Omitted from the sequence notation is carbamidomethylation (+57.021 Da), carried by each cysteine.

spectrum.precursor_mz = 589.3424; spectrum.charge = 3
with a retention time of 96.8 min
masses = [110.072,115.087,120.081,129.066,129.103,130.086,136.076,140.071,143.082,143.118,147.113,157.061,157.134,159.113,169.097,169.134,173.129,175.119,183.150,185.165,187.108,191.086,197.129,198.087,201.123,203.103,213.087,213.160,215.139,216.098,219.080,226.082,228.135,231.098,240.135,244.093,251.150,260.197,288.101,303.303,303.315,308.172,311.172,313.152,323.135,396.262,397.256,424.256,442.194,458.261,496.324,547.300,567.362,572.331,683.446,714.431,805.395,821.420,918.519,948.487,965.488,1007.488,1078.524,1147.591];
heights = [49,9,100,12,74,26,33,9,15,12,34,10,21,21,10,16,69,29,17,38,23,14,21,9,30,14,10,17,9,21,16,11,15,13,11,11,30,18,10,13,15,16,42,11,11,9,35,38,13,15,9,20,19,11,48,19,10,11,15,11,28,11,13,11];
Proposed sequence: SLKEPSQEALPVNLLK - 90%
Modifications: none; Elemental formula: C79H136N20O25; Mass error: +3.9 ppm; Source protein: Potassium channel tetramerisation domain containing 14 (Kctd14, A0A0U1RNG7); Position in protein: 41-56; Neutral mass: 1765.005 Da
Fragment annotation:
129.103: y1-H2O
173.129: a2
683.446: y6
147.113: y1
201.123: b2
130.086: y1-NH3
260.197: y2
458.261: b4

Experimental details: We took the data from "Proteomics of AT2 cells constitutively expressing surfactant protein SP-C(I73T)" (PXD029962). Species sampled: Mus musculus. Proteomic comparison of isolated lung alveolar type 2 cells from postnatal day 21 mice. Mice carry the surfactant protein C I73T knock-in mutation, with or without AT2-specific Emc3 deletion, and are compared with controls. The aim is to see how Emc3 loss changes the proteome altered by the mutation. Conditions of this sample: strain: C57BL/6J; material: isolated lung alveolar type 2 cells; genotype: Sftpc I73T knock-in (I73T/CreERT). The proteins were cleaved with trypsin. Recorded with HCD fragmentation (instrument: Q Exactive HF).